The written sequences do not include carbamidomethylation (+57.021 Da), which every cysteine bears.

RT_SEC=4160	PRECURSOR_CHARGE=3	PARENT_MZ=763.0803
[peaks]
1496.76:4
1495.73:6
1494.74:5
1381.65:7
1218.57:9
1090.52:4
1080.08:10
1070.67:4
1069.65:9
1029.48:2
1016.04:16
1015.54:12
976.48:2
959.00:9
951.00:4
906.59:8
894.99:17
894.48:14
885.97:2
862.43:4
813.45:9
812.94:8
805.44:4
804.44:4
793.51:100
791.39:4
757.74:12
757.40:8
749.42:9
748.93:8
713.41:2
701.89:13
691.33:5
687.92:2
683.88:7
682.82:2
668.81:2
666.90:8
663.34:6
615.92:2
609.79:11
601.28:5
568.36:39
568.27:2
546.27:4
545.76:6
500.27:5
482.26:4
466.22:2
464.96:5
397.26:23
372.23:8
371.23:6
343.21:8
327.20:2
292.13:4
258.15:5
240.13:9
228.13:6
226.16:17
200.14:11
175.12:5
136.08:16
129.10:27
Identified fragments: y1 +R = 175.12, y3 +PA = 343.21, y5 +PK = 568.36, y7 +PK = 793.51, y7++ = 397.26, y8 +I = 906.59, y9 +Y = 1069.65, y12++ +NNQ = 713.41, y13++ +A = 748.93, y14++ +Q = 812.94, y15++ +Y = 894.48, y16++ +E = 959.00, y17++ +L = 1015.54, y18++ +E = 1080.08, b2 +KE = 258.15, b3 +L = 371.23, b4 +E = 500.27, b5 +Y = 663.34, b6 +Q = 791.39, b7 +A = 862.43, b8 +N = 976.48, b9 +N = 1090.52, b9++ = 545.76, b10 +Q = 1218.57, b10++ = 609.79, b11 +Y = 1381.65, b11++ = 691.33, b12 +I = 1494.74, y14-NH3++ = 804.44, y15-NH3++ = 885.97, b2-H2O = 240.13, b4-H2O = 482.26, b10-NH3++ = 601.28, b11-NH3++ = 682.82, p-NH3+++ = 757.40, internal PK = 226.16, internal YQ = 292.13, immonium Y = 136.08, y13++ 13C = 749.42, p-NH3+++ 13C = 757.74, y14++ 13C = 813.45, y15++ 13C = 894.99, y17++ 13C = 1016.04, b12 13C = 1495.73
Ranked matches:
  KELEYQANNQYIPKPKPAR | 99%
Modifications: none | Error: +3.1 ppm | Share of listed intensity explained: 80% | Taxon: Homo sapiens

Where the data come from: The sample material stems from Homo sapiens. The digesting enzyme was trypsin. Fragmentation mode: HCD.